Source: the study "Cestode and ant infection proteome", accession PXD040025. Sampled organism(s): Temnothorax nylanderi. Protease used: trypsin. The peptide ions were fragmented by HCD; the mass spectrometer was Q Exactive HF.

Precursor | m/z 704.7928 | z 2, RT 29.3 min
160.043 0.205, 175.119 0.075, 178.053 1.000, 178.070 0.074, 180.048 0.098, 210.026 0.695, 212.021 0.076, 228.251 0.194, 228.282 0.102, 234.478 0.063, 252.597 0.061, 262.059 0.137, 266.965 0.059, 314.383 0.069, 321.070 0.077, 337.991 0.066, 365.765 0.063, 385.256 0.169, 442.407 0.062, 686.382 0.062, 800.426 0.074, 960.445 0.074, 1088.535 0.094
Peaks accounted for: {"y1": 175.119, "b2": 321.070, "y3": 385.256, "y6": 686.382, "y7": 800.426, "y8": 960.445}
Call: C[+57.0215]C[+57.0215]QC[+57.0215]NEATPIR (99%)
Calculated mass: 1407.5693 Da
Mass error: +1.2 ppm
Backbone bonds with an ion: 6 of 10
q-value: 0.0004